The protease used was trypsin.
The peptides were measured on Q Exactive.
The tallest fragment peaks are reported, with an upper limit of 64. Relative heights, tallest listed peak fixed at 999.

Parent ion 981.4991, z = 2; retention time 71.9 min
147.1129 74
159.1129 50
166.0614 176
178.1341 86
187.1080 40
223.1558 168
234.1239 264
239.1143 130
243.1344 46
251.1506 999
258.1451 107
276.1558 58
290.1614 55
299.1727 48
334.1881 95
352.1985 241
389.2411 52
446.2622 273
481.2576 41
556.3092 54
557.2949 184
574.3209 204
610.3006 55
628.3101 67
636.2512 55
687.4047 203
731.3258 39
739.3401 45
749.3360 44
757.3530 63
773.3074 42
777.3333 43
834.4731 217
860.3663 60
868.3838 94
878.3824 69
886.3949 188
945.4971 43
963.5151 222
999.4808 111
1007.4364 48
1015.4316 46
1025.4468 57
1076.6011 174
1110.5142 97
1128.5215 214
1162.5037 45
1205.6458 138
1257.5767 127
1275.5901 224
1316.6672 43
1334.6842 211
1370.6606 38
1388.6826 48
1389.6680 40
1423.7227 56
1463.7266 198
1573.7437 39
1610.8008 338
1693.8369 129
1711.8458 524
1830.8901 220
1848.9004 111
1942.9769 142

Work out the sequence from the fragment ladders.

The uncharged mass of the precursor at m/z 981.4991 (2+) is 1960.984 Da.

y series, read from the C-terminus, starting from water plus a proton (19.018):
y1 147.1129: +128.0951 = K
y2 276.1558: +129.0429 = E
y3 389.2411: +113.0853 = L/I
y4 446.2622: +57.0211 = G
y5 574.3209: +128.0587 = Q
y6 687.4047: +113.0838 = L/I
y7 834.4731: +147.0684 = F
y8 963.5151: +129.0420 = E
y9 1076.6011: +113.0860 = L/I
y10 1205.6458: +129.0447 = E
y11 1334.6842: +129.0384 = E
y12 1463.7266: +129.0424 = E
y13 1610.8008: +147.0742 = F
y14 1711.8458: +101.0450 = T
y15 1848.9004: +137.0546 = H
From the last y ion to the intact peptide (MH+): 113.09 = L/I

The b ladder begins at 1.007 (a proton) and is read from the N-terminus:
b2 251.1506: +250.1433 = maybe H + L/I; order not shown
b3 352.1985: +101.0479 = T
b5 628.3101: +276.1116 = maybe E + F; order not shown
b6 757.3530: +129.0429 = E
b7 886.3949: +129.0419 = E
b8 999.4808: +113.0859 = L/I
b9 1128.5215: +129.0407 = E
b10 1275.5901: +147.0686 = F
b11 1388.6826: +113.0925 = L/I
b13 1573.7437: +185.0611 = maybe A + N, or G + Q; order not shown
From the last b ion to the whole peptide (MH+ - H2O): 370.24 = a gap (residues unknown)

LHTFEEEIEFIQGLEK is the matched peptide, and its calculated mass is 1960.978 Da. The masses do not tell L from I, so that choice is not read from the ladders.

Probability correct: 0.99
Peak identities: 147.1129 -> y1; 223.1558 -> a2; 239.1143 -> int(HT); 243.1344 -> int(EI); 251.1506 -> b2; 258.1451 -> y2-H2O; 276.1558 -> y2; 299.1727 -> int(IQG); 334.1881 -> b3-H2O; 352.1985 -> b3; 389.2411 -> y3; 446.2622 -> y4; 481.2576 -> b4-H2O; 556.3092 -> y5-H2O; 557.2949 -> y5-NH3; 574.3209 -> y5; 610.3006 -> b5-H2O; 628.3101 -> b5; 687.4047 -> y6; 739.3401 -> b6-H2O; 757.3530 -> b6; 834.4731 -> y7; 868.3838 -> b7-H2O; 886.3949 -> b7; 945.4971 -> y8-H2O; 963.5151 -> y8; 999.4808 -> b8; 1076.6011 -> y9; 1110.5142 -> b9-H2O; 1128.5215 -> b9; 1205.6458 -> y10; 1257.5767 -> b10-H2O; 1275.5901 -> b10; 1316.6672 -> y11-H2O; 1334.6842 -> y11; 1370.6606 -> b11-H2O; 1388.6826 -> b11; 1463.7266 -> y12; 1573.7437 -> b13; 1610.8008 -> y13; 1693.8369 -> y14-H2O; 1711.8458 -> y14; 1830.8901 -> y15-H2O; 1848.9004 -> y15